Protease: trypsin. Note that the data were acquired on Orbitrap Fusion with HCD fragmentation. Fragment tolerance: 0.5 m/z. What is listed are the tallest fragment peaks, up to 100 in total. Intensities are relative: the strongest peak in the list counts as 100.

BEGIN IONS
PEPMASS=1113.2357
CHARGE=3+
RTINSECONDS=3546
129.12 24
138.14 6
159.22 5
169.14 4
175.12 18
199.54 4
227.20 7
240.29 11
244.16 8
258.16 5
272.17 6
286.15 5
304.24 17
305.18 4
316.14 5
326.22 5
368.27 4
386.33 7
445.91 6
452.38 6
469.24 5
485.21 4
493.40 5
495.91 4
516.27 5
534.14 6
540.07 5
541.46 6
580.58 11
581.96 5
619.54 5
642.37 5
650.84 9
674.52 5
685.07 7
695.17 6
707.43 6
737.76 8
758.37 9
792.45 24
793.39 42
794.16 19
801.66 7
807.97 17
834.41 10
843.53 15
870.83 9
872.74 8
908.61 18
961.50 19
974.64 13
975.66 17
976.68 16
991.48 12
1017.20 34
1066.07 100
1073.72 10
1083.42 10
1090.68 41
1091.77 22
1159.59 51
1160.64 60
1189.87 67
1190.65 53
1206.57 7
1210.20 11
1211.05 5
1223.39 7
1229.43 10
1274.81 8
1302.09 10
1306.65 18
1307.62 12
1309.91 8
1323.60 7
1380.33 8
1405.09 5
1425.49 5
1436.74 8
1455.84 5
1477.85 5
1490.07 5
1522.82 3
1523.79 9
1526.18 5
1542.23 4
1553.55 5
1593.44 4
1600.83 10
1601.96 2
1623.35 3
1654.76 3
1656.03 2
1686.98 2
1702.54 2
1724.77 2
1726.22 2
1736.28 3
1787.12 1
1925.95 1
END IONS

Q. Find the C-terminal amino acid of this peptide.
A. That is arginine (R).

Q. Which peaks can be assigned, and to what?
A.
mz,ion
175.12,y1
258.16,b2
286.15,y2-H2O
304.24,y2
368.27,b3-H2O
386.33,b3
580.58,y10++
650.84,b11++
758.37,b13++
792.45,y6
908.61,b16++
974.64,b8
991.48,y8
1159.59,y10
1306.65,y11
1307.62,y11 13C
1522.82,y13
1724.77,y15

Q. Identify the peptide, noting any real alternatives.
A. KEKPLIQHPIDSQVAMSEFPAAQPLYDER
Match confidence: 98%
Other candidates: none found

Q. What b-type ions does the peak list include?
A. b2, b3, b8, b11, b13 and b16.

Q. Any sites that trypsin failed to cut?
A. Cleavage was missed after K1, for a total of 1.

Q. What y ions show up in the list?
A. y1, y2, y6, y8, y10, y11, y13 and y15.

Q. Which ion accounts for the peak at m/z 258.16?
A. Identity of m/z 258.16: b2 - the first 2 residues (KE), charge 1+.